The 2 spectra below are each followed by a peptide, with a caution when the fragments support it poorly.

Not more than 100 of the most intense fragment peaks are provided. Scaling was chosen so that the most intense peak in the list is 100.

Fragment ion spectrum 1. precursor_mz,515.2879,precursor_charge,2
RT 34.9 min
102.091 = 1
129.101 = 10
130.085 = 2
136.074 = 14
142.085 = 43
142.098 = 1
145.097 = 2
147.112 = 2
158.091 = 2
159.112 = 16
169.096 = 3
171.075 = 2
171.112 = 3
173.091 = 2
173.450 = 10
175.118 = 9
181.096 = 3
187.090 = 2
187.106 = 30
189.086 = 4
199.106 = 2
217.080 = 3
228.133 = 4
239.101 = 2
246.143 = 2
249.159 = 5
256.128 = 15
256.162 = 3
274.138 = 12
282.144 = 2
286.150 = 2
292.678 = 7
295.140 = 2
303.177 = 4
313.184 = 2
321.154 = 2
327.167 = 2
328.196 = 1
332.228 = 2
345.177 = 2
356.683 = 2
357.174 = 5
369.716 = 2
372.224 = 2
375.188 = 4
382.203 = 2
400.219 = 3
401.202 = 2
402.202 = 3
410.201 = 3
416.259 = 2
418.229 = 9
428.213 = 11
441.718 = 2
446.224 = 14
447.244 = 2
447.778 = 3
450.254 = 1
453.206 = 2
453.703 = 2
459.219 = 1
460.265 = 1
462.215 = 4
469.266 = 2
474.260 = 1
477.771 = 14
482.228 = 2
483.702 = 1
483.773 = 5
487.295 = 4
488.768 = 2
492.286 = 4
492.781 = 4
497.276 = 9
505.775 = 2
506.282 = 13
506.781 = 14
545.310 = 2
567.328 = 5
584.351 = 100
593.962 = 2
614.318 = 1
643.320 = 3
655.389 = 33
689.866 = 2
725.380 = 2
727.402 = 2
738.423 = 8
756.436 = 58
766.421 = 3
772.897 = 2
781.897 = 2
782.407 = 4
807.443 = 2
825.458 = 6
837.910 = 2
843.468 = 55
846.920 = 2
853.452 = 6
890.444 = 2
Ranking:
#1 K(+58.01)STAPALQR (leaning)
Labelled peaks: 145.097 -> internal TA-CO; 158.091 -> y1-NH3; 159.112 -> a1; 169.096 -> internal AP; 171.075 -> internal ST-H2O; 173.091 -> internal TA; 175.118 -> y1; 189.086 -> internal ST; 246.143 -> a2; 256.128 -> b2-H2O; 274.138 -> b2; 286.150 -> y2-NH3; 292.678 -> y5^2+; 303.177 -> y2; 313.184 -> internal ALQ; 328.196 -> y6^2+; 357.174 -> b3-H2O; 369.716 -> y7-H2O^2+; 375.188 -> b3; 416.259 -> y3; 418.229 -> a4; 428.213 -> b4-H2O; 446.224 -> b4; 487.295 -> y4; 506.282 -> prec-H2O^2+; 506.781 -> prec-NH3^2+; 567.328 -> y5-NH3; 584.351 -> y5; 614.318 -> b6; 655.389 -> y6; 727.402 -> b7; 738.423 -> y7-H2O; 756.436 -> y7; 825.458 -> y8-H2O; 843.468 -> y8

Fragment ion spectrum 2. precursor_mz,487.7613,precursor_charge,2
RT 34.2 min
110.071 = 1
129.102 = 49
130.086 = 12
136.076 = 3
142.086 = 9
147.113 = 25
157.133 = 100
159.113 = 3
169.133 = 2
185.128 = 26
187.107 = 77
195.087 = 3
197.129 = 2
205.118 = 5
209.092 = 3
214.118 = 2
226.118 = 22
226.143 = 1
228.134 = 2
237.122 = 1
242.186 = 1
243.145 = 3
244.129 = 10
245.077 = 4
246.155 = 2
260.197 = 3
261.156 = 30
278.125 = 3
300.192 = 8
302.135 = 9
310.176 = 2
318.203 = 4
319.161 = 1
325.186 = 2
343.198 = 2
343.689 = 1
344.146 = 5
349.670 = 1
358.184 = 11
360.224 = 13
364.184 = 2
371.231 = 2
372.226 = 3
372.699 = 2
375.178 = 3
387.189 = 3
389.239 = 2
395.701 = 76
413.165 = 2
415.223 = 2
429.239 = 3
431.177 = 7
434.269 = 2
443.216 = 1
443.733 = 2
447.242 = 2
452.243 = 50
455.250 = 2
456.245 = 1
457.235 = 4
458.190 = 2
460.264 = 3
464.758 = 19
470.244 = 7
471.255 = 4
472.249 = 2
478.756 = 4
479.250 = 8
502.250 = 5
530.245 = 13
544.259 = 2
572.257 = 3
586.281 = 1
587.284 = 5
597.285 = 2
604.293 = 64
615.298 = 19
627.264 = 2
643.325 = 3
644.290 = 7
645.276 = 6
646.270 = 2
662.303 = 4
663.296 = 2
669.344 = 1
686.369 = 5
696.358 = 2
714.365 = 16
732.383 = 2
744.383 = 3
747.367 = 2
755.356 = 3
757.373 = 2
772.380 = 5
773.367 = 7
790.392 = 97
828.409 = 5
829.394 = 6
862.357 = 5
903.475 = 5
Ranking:
#1 ALK(+58.01)DEVNK (leaning)
Labelled peaks: 129.102 -> y1-H2O; 130.086 -> y1-NH3; 147.113 -> y1; 157.133 -> a2; 185.128 -> b2; 214.118 -> internal VN; 243.145 -> y2-H2O; 244.129 -> y2-NH3; 245.077 -> internal DE; 261.156 -> y2; 300.192 -> internal LK(+58.01); 302.135 -> internal K(+58.01)D; 343.198 -> y3-NH3; 344.146 -> internal DEV; 360.224 -> y3; 371.231 -> b3; 387.189 -> y6-NH3^2+; 395.701 -> y6^2+; 413.165 -> internal K(+58.01)DE-H2O; 431.177 -> internal K(+58.01)DE; 443.733 -> y7-NH3^2+; 452.243 -> y7^2+; 458.190 -> internal DEVN; 471.255 -> y4-H2O; 478.756 -> prec-H2O^2+; 479.250 -> prec-NH3^2+; 530.245 -> internal K(+58.01)DEV; 544.259 -> internal LK(+58.01)DE; 586.281 -> y5-H2O; 597.285 -> b5-H2O; 604.293 -> y5; 615.298 -> b5; 686.369 -> a6; 696.358 -> b6-H2O; 714.365 -> b6; 772.380 -> y6-H2O; 773.367 -> y6-NH3; 790.392 -> y6; 828.409 -> b7; 903.475 -> y7

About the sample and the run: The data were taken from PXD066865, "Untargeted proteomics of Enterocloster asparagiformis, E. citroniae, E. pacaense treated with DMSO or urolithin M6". Study of urolithin metabolism by gut Enterocloster species. Cultures of E. asparagiformis, E. citroniae and E. pacaense were treated with urolithin M6 or DMSO vehicle, and untargeted proteomics was used to find proteins induced by the urolithin, leading to a 10-hydroxy urolithin dehydroxylase operon (uxd). Anaerobic cultures treated 4 h with 50 µM urolithin M6 or DMSO; cells pelleted, PBS-washed, sonicated in Tris/NaCl lysis buffer with protease inhibitors; soluble proteins analysed by untargeted LC-MS/MS on an Orbitrap Fusion. Experimental condition: material: cell lysate; treatment: vehicle (DMSO); time: 4 h. Proteolysis: trypsin. The instrument was Orbitrap Fusion.